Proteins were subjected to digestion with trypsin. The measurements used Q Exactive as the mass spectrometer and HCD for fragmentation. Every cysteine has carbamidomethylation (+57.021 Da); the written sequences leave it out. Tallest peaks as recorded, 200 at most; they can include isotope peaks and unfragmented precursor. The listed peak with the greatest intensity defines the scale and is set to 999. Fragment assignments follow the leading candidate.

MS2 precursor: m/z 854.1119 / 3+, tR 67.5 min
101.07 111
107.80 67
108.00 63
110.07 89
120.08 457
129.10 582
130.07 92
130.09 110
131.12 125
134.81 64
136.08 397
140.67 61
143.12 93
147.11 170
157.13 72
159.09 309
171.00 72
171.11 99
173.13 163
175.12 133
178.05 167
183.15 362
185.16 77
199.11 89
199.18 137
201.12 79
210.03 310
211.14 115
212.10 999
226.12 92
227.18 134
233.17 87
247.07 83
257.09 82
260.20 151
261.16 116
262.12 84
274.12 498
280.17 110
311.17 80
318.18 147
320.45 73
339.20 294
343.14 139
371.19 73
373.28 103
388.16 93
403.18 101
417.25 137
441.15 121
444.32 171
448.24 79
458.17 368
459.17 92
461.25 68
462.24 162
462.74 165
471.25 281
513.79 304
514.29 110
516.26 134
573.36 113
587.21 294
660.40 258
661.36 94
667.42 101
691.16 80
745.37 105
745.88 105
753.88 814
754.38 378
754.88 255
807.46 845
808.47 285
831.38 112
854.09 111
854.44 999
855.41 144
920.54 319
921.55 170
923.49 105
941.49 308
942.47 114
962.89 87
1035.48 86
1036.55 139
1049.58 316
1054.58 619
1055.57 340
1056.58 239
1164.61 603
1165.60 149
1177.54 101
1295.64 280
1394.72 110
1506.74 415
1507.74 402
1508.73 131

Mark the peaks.
147.11 = y1 +K | 260.20 = y2 +L | 373.28 = y3 +L | 444.32 = y4 +A | 573.36 = y5 +E | 660.40 = y6 +S | 807.46 = y7 +F | 920.54 = y8 +I | 1049.58 = y9 +E | 1164.61 = y10 +D | 1295.64 = y11 +M | 1506.74 = y13 +PN | 753.88 = y13++ | 274.12 = b2 +LC | 388.16 = b3 +N | 516.26 = b4 +K | 941.49 = b8 | 471.25 = b8++ | 1054.58 = b9 +L | 129.10 = y1-H2O | 130.09 = y1-NH3 | 745.37 = y13-NH3++ | 923.49 = b8-H2O | 462.24 = b8-H2O++ | 462.74 = b8-NH3++ | 1036.55 = b9-H2O | 942.47 = b16-NH3++ | 173.13 = int SL-CO | 183.15 = int PI-CO | 199.18 = int LL-CO | 201.12 = int SL | 211.14 = int PI | 212.10 = int PN | 227.18 = int LL | 233.17 = int IF-CO | 247.07 = int MD | 261.16 = int IF | 339.20 = int PIQ | 343.14 = int PNM | 403.18 = int CNK | 458.17 = int PNMD | 587.21 = int PNMDE | 101.07 = immonium Q | 120.08 = immonium F | 745.88 = y13-NH3++ M+1 | 754.38 = y13++ M+1 | 754.88 = y13++ M+2 | 808.47 = y7 M+1 | 921.55 = y8 M+1 | 1507.74 = y13 M+1 | 1508.73 = y13 M+2

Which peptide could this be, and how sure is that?
LCNKPIQSLPNMDEIFSEALLK (almost certain)

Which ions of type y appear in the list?
y1, y2, y3, y4, y5, y6, y7, y8, y9, y10, y11 and y13.

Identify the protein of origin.
Peroxisomal bifunctional enzyme (EHHADH, A0ABI8A615), residues 281 to 302.